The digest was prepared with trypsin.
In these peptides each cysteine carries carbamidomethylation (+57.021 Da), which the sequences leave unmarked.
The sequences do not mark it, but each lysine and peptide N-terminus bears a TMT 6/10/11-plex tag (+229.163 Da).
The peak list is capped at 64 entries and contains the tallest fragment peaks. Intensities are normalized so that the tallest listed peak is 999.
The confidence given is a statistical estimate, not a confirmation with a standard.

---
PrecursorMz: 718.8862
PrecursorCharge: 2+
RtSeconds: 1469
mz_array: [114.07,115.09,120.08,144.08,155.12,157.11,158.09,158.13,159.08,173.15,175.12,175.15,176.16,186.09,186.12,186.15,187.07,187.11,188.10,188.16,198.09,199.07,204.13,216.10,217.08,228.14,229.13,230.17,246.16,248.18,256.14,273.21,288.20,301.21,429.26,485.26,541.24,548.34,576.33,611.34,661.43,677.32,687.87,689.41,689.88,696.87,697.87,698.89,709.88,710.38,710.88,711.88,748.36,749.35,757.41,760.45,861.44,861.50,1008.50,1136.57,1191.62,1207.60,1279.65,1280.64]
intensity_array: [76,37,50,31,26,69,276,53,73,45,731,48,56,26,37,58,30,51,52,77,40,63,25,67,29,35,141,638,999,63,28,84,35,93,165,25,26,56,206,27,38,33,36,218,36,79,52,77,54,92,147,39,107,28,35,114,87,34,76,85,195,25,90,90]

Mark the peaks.
175.12 is y1, 246.16 is y2, 677.32 is y6, 748.36 is y7, 861.44 is y8, 1008.50 is y9, 1136.57 is y10, 301.21 is b1, 429.26 is b2, 576.33 is b3, 689.41 is b4, 760.45 is b5, 861.50 is b6, 1191.62 is b9, 157.11 is y1-H2O, 158.09 is y1-NH3, 228.14 is y2-H2O, 229.13 is y2-NH3, 273.21 is a1, 548.34 is a3, 709.88 is prec-H2O^2, 710.38 is prec-NH3^2, 159.08 is int DA-CO, 187.07 is int DA, 188.10 is int TN-CO, 199.07 is int TD-H2O, 216.10 is int TN, 217.08 is int TD, 120.08 is imm(F), 230.17 is whole tag, 710.88 is prec-NH3^2 isotope

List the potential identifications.
AQFIATNTDAR
Confidence: very high
Close rivals: -

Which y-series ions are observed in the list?
y1, y2, y6, y7, y8, y9 and y10.